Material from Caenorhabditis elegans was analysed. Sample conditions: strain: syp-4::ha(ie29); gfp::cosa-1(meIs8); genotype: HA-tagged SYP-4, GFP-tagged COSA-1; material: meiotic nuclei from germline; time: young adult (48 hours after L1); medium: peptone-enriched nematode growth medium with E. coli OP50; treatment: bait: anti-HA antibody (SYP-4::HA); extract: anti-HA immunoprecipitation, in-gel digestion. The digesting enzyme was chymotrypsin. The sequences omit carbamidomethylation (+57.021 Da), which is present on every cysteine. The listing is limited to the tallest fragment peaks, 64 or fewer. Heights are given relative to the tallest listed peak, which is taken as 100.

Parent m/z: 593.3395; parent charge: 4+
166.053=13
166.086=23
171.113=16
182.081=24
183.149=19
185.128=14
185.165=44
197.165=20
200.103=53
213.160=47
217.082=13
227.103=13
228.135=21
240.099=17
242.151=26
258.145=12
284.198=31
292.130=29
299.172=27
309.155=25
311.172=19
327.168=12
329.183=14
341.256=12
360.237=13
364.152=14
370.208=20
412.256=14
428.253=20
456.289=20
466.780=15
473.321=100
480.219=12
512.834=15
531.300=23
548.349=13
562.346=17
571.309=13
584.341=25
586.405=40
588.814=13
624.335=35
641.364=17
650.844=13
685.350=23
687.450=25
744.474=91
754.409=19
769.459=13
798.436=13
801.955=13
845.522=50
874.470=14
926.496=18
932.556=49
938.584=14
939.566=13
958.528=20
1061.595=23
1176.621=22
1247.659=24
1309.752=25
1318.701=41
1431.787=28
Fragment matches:
473.321  y4
586.405  y5
687.450  y6
744.474  y7
845.522  y8
932.556  y9
466.780  y9++
1061.595  y10
531.300  y10++
1176.621  y11
588.814  y11++
1247.659  y12
624.335  y12++
1318.701  y13
1431.787  y14
341.256  b3
584.341  b5
641.364  b6
769.459  b7
939.566  b9
562.346  b11++
1309.752  b13
456.289  y4-NH3
650.844  y13-H2O++
754.409  b15-H2O++
171.113  internal-GI
185.128  internal-LA
185.165  internal-IV-CO
213.160  internal-IV
217.082  internal-ES
228.135  internal-VQ
284.198  internal-GIL
329.183  internal-GTIG
Candidate: KIVQDGKGILAADESTGTIGKRL (0.99)
Modifications: none
Molecular formula: C102H180N30O34
Theoretical neutral mass: 2369.3278 Da
Error: +0.5 ppm
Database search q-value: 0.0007
Neutral mass: 2369.329 Da
Residues whose order the peaks leave open: K1-V3, Q4-D5, G8-I9, G20-L23